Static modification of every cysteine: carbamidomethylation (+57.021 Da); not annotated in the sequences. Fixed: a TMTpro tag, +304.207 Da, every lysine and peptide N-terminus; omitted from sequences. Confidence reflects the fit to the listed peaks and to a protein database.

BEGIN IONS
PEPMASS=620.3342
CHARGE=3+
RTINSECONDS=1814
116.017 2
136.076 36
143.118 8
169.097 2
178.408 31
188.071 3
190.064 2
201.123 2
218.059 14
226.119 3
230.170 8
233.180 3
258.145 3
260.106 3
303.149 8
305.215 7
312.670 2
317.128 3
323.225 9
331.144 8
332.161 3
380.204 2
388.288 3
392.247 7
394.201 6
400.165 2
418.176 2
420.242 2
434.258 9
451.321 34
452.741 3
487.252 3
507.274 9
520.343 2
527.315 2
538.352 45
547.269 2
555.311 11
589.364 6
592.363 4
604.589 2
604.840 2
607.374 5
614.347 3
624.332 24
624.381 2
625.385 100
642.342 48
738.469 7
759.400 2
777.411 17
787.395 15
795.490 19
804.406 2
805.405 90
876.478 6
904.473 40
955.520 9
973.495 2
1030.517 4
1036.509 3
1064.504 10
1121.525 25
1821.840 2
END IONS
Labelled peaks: 451.321 = y1+ +K, 538.352 = y2+ +S, 625.385 = y3+ +S, 738.469 = y4+ +I, 795.490 = y5+ +G, 955.520 = y6+ +C, 392.247 = b1+ +S, 555.311 = b2+ +Y, 642.342 = b3+ +S, 805.405 = b4+ +Y, 904.473 = b5+ +V, 1064.504 = b6+ +C, 1121.525 = b7+ +G, 520.343 = y2-H2O+, 607.374 = y3-H2O+, 624.332 = b3-H2O+, 787.395 = b4-H2O+, 527.315 = a2+, 614.347 = a3+, 777.411 = a4+, 876.478 = a5+, 1036.509 = a6+, 190.064 = int. CG-CO, 201.123 = int. IS, 218.059 = int. CG, 258.145 = int. GIS, 260.106 = int. VC, 317.128 = int. VCG, 331.144 = int. CGI, 418.176 = int. CGIS, 136.076 = immonium Y, 305.215 = cleaved tag
Peptide matches:
- SYSYVCGISSK (confidence 99%)
PTMs: only the fixed ones
Formula: C70[13C]14H133N15[15N]4O25S
Calculated mass: 1857.9792 Da
Mass error: +0.9 ppm
Backbone bonds with an ion: 10 of 10
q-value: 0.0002
From protein: GMP synthase [glutamine-hydrolyzing] (GMPS, P49915)
Location: 525-535

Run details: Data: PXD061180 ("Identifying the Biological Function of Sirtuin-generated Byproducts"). The specimen is from Homo sapiens. Recorded for this sample: strain: HCT116; material: cell lysate; extract: soluble fraction after 48-58 °C heat gradient; multiplexed treatments: water control, O-acetyl-ADP-ribose, ADP-ribose, nicotinamide, NAD, AMP (1 mM each). Proteins were proteolysed with trypsin. For these measurements the instrument was Orbitrap Fusion Lumos and fragmentation was done by HCD.